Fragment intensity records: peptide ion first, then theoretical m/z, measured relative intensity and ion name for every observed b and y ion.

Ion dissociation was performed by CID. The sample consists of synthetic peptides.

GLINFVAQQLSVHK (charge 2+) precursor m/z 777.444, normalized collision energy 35
284.172(11) (y2)
284.197(11) (b3)
383.240(6) (y3)
398.240(3) (b4)
420.240(1) (y7 2+)
470.272(31) (y4)
505.293(3) (y9 2+)
545.308(11) (b5)
578.827(4) (y10 2+)
583.356(16) (y5)
635.849(36) (y11 2+)
644.377(9) (b6)
692.391(29) (y12 2+)
704.391(9) (b13 2+)
711.415(17) (y6)
715.414(7) (b7)
748.933(14) (y13 2+)
839.473(27) (y7)
843.472(5) (b8)
910.510(100) (y8)
971.531(8) (b9)
1009.579(63) (y9)
1084.615(21) (b10)
1156.647(21) (y10)
1171.647(6) (b11)
1270.690(21) (y11)
1270.715(21) (b12)
1383.774(1) (y12)
1407.774(12) (b13)

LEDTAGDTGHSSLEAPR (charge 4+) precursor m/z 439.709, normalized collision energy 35
136.589(4) (y2 2+)
172.108(4) (y3 2+)
175.119(11) (y1)
236.629(13) (y4 2+)
243.134(36) (b2)
272.172(44) (y2)
293.171(13) (y5 2+)
299.491(1) (y8 3+)
318.498(3) (y9 3+)
343.209(73) (y3)
352.181(8) (y10 3+)
358.161(12) (b3)
380.203(7) (y7 2+)
390.523(10) (y11 3+)
409.530(14) (y12 3+)
433.209(19) (y13 3+)
448.733(2) (y8 2+)
459.209(91) (b4)
466.892(6) (y14 3+)
472.251(87) (y4)
477.244(12) (y9 2+)
499.215(100) (b10 2+)
505.234(5) (y15 3+)
527.767(21) (y10 2+)
530.246(74) (b5)
542.731(10) (b11 2+)
585.281(17) (y11 2+)
585.336(17) (y5)
586.247(20) (b12 2+)
587.267(11) (b6)
613.792(21) (y12 2+)
642.789(11) (b13 2+)
649.310(2) (y13 2+)
672.367(3) (y6)
702.294(1) (b7)
707.310(5) (b14 2+)
742.829(1) (b15 2+)
759.400(1) (y7)
896.458(1) (y8)
953.480(1) (y9)
1171.486(1) (b12)

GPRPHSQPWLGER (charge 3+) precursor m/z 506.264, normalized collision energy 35
155.081(1) (b2)
156.095(1) (b3 2+)
175.119(5) (y1)
181.095(2) (y3 2+)
273.151(6) (b5 2+)
304.162(1) (y2)
311.183(2) (b3)
316.667(12) (b6 2+)
330.677(1) (y5 2+)
361.183(11) (y3)
379.203(100) (y6 2+)
380.696(47) (b7 2+)
408.235(1) (b4)
429.222(6) (b8 2+)
443.233(1) (y7 2+)
474.267(33) (y4)
486.749(3) (y8 2+)
522.262(7) (b9 2+)
545.294(20) (b5)
555.278(1) (y9 2+)
578.804(10) (b10 2+)
603.804(1) (y10 2+)
607.315(3) (b11 2+)
632.326(7) (b6)
660.346(9) (y5)
671.836(13) (b12 2+)
681.855(11) (y11 2+)
730.381(2) (y12 2+)
757.399(71) (y6)
760.385(22) (b7)
857.438(1) (b8)
885.458(2) (y7)
972.490(1) (y8)
1043.517(1) (b9)

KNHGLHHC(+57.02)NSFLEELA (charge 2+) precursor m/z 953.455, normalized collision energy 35
332.182(1) (y3)
380.204(1) (b3)
437.226(1) (b4)
461.224(1) (y4)
550.310(5) (b5)
574.308(5) (y5)
593.270(3) (b10 2+)
610.274(2) (y10 2+)
687.369(8) (b6)
721.377(2) (y6)
723.346(14) (b12 2+)
735.346(4) (y12 2+)
787.868(33) (b13 2+)
808.409(4) (y7)
824.427(12) (b7)
832.386(8) (y14 2+)
852.389(54) (b14 2+)
889.407(52) (y15 2+)
908.931(100) (b15 2+)
922.452(11) (y8)
984.458(6) (b8)
1082.482(3) (y9)
1098.501(4) (b9)
1185.533(3) (b10)
1219.541(10) (y10)
1332.601(4) (b11)
1356.600(7) (y11)
1445.686(5) (b12)
1469.684(1) (y12)
1526.706(3) (y13)
1574.728(1) (b13)
1663.765(2) (y14)
1703.771(1) (b14)
1777.807(1) (y15)

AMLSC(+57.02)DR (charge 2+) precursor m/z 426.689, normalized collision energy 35
175.119(25) (y1)
203.085(35) (b2)
269.108(1) (y4 2+)
290.146(2) (y2)
316.169(18) (b3)
325.650(18) (y5 2+)
391.170(6) (y6 2+)
403.201(6) (b4)
450.177(11) (y3)
537.209(54) (y4)
563.232(1) (b5)
650.293(100) (y5)
678.259(1) (b6)
781.333(1) (y6)